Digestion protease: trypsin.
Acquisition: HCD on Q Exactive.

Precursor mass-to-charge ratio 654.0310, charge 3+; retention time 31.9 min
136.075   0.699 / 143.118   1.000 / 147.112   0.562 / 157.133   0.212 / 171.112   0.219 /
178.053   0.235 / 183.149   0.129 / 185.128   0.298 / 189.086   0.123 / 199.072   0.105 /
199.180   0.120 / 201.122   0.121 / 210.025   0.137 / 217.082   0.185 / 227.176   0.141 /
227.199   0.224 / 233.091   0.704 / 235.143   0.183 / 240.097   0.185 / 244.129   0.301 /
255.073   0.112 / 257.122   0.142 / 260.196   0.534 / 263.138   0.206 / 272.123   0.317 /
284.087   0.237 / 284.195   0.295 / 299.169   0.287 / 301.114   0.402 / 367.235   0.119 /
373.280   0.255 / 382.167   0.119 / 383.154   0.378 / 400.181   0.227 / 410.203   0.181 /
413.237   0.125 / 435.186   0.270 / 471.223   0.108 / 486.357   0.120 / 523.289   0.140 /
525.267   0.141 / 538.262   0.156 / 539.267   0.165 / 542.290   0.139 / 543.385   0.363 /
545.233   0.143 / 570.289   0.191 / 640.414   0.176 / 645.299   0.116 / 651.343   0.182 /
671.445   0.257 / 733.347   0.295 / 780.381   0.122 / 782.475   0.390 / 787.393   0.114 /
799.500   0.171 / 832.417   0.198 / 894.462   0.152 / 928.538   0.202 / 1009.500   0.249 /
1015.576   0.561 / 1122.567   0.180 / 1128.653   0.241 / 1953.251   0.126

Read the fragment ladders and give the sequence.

The 3+ precursor at m/z 654.0310 corresponds to a neutral mass of 1959.071 Da.

y ions read from the C-terminal end; the starting point is water plus a proton (19.018):
y1 147.112: +128.094 = K
y2 260.196: +113.084 = L/I
y3 373.280: +113.084 = L/I
y4 486.357: +113.077 = L/I
y5 543.385: +57.028 = G
y6 671.445: +128.060 = Q
y7 799.500: +128.055 = Q
y8 928.538: +129.038 = E
y9 1015.576: +87.038 = S
y10 1128.653: +113.077 = L/I
Delta mass, final y ion to intact peptide (MH+): 831.43 = a stretch that the mass alone does not identify

From a start of one proton (1.007), the b ions read from the N-terminal end:
b2 171.112: +170.105 = a gap consistent with A + V, or G + L/I
b3 299.169: +128.057 = Q
b4 471.223: +172.054 = D(+57.02)
b5 570.289: +99.066 = V
b6 733.347: +163.058 = Y
b7 832.417: +99.070 = V

These steps get as far as [170.105]QD[Carbamidomethyl]VYVLSEQQGLLLK, leaving the gaps open. Leu and Ile weigh the same, so both are written L.

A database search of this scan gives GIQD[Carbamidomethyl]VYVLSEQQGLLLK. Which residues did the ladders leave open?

170.105 Da is GI, whose residues add up to 170.106.
Its calculated mass is 1959.068 Da, and the precursor gives 1959.071.

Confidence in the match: highly likely, 90%
Explained peaks:
147.112: y1
260.196: y2
373.280: y3
486.357: y4
543.385: y5
671.445: y6
799.500: y7
928.538: y8
1015.576: y9
1128.653: y10
171.112: b2
299.169: b3
471.223: b4
570.289: b5
733.347: b6
832.417: b7
782.475: y7-NH3
143.118: a2
542.290: a5
189.086: int. SE-CO
199.072: int. SE-H2O
199.180: int. LL-CO
201.122: int. LS
217.082: int. SE
227.176: int. LL
235.143: int. VY-CO
244.129: int. D[Carbamidomethyl]V-CO
257.122: int. QQ
263.138: int. VY
272.123: int. D[Carbamidomethyl]V
284.195: int. GLL
301.114: int. QD[Carbamidomethyl]
400.181: int. QD[Carbamidomethyl]V
435.186: int. D[Carbamidomethyl]VY
136.075: immonium Y